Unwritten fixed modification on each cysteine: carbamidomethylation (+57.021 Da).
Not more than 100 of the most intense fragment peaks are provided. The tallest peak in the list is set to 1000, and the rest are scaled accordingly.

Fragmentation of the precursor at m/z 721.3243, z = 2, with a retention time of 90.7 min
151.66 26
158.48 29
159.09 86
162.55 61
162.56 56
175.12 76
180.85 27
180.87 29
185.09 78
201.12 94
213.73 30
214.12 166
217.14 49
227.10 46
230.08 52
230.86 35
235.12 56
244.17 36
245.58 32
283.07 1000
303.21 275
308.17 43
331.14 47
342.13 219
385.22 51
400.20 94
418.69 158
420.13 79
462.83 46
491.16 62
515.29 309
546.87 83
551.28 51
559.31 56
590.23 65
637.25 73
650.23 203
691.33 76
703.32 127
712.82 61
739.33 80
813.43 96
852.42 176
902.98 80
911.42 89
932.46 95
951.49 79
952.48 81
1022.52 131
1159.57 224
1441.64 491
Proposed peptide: VNWMAHIVAHPS(+79.97), 99%
PTMs: phosphorylation on S12
Calculated mass: 1440.6374 Da
Error: -2.3 ppm
Explained intensity: 56%
Cleavages seen: 8 of 11
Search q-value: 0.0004
Protein match: phosphatidylinositol-4,5-bisphosphate 3-kinase (pik3cb, A0A6P6R1E3)
Residues the ladder does not order: V1-N2, A5-H6, P11-S12
Interpreted peaks: imm. W (159.09) | y2-H3PO4 (185.09) | b2 (214.12) | HP internal (235.12) | y2 (283.07) | VAH internal (308.17) | b3 (400.20) | y3 (420.13) | y4 (491.16) | y5 (590.23) | y6 (703.32) | prec-NH3++ (712.82) | b6 (739.33) | y8-H3PO4 (813.43) | b7 (852.42) | y8 (911.42) | b8 (951.49) | b9 (1022.52) | b10 (1159.57) | prec (1441.64)

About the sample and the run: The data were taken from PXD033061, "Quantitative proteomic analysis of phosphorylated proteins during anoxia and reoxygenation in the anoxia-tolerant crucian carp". Species sampled: Carassius carassius. Experimental condition: material: brain; extract: phosphopeptides (TiO2 enrichment). Protease for the digest: trypsin. MS used: Q Exactive.